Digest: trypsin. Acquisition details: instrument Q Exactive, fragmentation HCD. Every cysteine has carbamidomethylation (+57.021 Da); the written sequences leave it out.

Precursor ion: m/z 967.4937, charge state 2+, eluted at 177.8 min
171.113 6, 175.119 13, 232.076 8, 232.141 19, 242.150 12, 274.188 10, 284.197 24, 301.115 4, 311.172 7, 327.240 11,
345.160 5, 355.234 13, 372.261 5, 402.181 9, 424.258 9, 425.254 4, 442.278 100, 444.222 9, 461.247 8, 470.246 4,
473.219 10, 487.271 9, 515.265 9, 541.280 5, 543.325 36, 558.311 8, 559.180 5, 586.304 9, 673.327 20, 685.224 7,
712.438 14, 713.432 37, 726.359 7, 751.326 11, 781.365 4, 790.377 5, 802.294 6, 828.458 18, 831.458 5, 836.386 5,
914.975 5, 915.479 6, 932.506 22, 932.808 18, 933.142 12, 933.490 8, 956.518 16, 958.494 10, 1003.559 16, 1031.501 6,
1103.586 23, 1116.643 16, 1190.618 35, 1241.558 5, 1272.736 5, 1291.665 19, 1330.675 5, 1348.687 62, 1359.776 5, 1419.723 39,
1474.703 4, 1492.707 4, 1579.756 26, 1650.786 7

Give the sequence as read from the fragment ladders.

The uncharged mass of the precursor at m/z 967.4937 (2+) is 1932.973 Da.

y ladder as read from the C-terminus, with water plus a proton (19.018) as the base:
y1 175.119: +156.101 = R
y2 232.141: +57.022 = G
y4 442.278: +210.137 = possibly L/I + P
y5 543.325: +101.047 = T
y7 713.432: +170.107 = possibly A + V, or G + L/I
y8 828.458: +115.026 = D
y9 956.518: +128.060 = Q
y10 1103.586: +147.068 = F
y11 1190.618: +87.032 = S
y12 1291.665: +101.047 = T
y13 1348.687: +57.022 = G
y14 1419.723: +71.036 = A
y15 1579.756: +160.033 = C(+57.02)
y16 1650.786: +71.030 = A
Step from the final y ion to the whole peptide (MH+): 283.19 = an open gap

b series, reading in from the N-terminus, initial value a proton (1.007):
b2 171.113: +170.106 = possibly A + V, or G + L/I
b3 284.197: +113.084 = L/I
b4 355.234: +71.037 = A
b5 515.265: +160.031 = C(+57.02)
b6 586.304: +71.039 = A
b(n) 1492.707: +906.403 = an open gap

Putting the steps together: <170.106>LACAGTSFQD<170.107>T<210.137>GR. This is not a full sequence. L stands for leucine or isoleucine, which have the same mass.

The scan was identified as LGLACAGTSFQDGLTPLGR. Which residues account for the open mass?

Gap 170.106 -> LG (170.106)
Gap 170.107 -> GL (170.106)
Gap 210.137 -> PL (210.137)
Total: 1932.973 Da calculated, 1932.973 Da from the precursor.

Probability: 99%
Matched peaks: 175.119 [y1] | 232.141 [y2] | 442.278 [y4] | 543.325 [y5] | 713.432 [y7] | 828.458 [y8] | 956.518 [y9] | 1103.586 [y10] | 1190.618 [y11] | 1291.665 [y12] | 1348.687 [y13] | 1419.723 [y14] | 1579.756 [y15] | 790.377 [y15^2] | 1650.786 [y16] | 171.113 [b2] | 284.197 [b3] | 355.234 [b4] | 515.265 [b5] | 586.304 [b6] | 1492.707 [b15] | 425.254 [y4-17] | 470.246 [y9-17^2] | 1330.675 [y13-18] | 726.359 [b8-18] | 1474.703 [b15-18] | 327.240 [a4] | 487.271 [a5] | 558.311 [a6] | 958.494 [prec-18^2] | 232.076 [internal AC] | 242.150 [internal GLA] | 301.115 [internal QDG] | 345.160 [internal LAC] | 402.181 [internal GLAC]